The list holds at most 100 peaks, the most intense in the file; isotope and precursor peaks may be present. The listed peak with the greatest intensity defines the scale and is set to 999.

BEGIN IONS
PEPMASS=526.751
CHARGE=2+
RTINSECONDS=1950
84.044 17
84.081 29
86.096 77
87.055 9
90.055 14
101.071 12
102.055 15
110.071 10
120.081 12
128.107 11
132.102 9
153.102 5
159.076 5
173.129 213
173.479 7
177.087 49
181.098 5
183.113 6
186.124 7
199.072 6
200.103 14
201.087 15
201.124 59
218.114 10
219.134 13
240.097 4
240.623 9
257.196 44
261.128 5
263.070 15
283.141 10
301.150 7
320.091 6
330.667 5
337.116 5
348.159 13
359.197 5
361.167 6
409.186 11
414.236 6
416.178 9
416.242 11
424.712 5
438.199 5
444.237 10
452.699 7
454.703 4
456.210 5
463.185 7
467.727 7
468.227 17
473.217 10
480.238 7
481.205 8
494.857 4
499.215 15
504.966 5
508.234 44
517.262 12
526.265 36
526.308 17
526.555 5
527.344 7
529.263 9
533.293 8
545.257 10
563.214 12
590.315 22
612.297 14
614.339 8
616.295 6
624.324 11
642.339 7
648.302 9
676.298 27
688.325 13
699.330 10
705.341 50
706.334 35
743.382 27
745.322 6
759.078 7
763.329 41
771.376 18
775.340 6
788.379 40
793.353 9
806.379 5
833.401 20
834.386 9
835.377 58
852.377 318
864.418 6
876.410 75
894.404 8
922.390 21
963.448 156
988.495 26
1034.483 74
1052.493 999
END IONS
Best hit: SIM(+15.99)DGKDLSA
P(correct): 99%
Could also be: none
Monoisotopic mass: 1051.4856 Da; Intensity explained: 70%; Bonds covered: 8 of 9; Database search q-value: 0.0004; From protein: Isoaspartyl peptidase/L-asparaginase (ASRGL1, Q7L266); Measured neutral mass: 1051.487 Da
Fragment matches:
84.081: Imm-K-NH3
86.096: Imm-L/I
90.055: y1
159.076: y2-H2O
173.129: a2
177.087: y2
183.113: b2-H2O
201.124: b2
301.150: int DGK
320.091: int M(+15.99)DG
348.159: b3
414.236: int GKDL
416.178: int DGKD
456.210: b5-CH4SO
463.185: b4
473.217: b9-H2O++
533.293: y5
590.315: y6
648.302: b6
699.330: b7-CH4SO
705.341: y7
745.322: b7-H2O
763.329: b7
788.379: y8-CH4SO
852.377: y8
876.410: b8
963.448: b9
1052.493: prec

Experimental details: Source species: Homo sapiens. The analysis was done without digesting the sample with a protease. Spectra were acquired on Orbitrap Fusion.